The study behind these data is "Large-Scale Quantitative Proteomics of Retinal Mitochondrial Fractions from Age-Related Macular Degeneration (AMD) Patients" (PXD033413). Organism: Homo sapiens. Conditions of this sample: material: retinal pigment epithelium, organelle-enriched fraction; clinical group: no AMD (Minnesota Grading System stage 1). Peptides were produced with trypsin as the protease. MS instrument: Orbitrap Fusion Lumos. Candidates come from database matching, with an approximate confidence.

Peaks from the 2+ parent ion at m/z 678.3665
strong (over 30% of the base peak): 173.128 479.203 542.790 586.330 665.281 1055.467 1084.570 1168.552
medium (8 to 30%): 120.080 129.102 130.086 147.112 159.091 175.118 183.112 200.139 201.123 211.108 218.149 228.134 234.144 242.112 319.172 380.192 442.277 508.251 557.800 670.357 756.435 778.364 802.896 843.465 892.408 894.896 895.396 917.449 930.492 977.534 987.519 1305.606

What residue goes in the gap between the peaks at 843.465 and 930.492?
Gap 87.027: serine (S), residue mass 87.032.

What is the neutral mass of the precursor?
The calculation (m/z − 1.00728) × 2 returns 1354.718 Da.

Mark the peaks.
175.118 (y1 +R) | 442.277 (y4 +PLG) | 586.330 (y6 +GS) | 756.435 (y8 +GL) | 843.465 (y9 +S) | 930.492 (y10 +S) | 987.519 (y11 +G) | 1084.570 (y12 +P) | 542.790 (y12++) | 242.112 (internal PGS)

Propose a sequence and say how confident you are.
TGIPGSSGLGSPLGR, probability 99%
Probable second peptide in the scan: LNQENEHIYNLWC(cam)SGR (3+), giving 228.134 (b2) | 319.172 (y3) | 479.203 (y4) | 665.281 (y5) | 778.364 (y6) | 892.408 (y7) | 1055.467 (y8) | 1168.552 (y9) | 1305.606 (y10)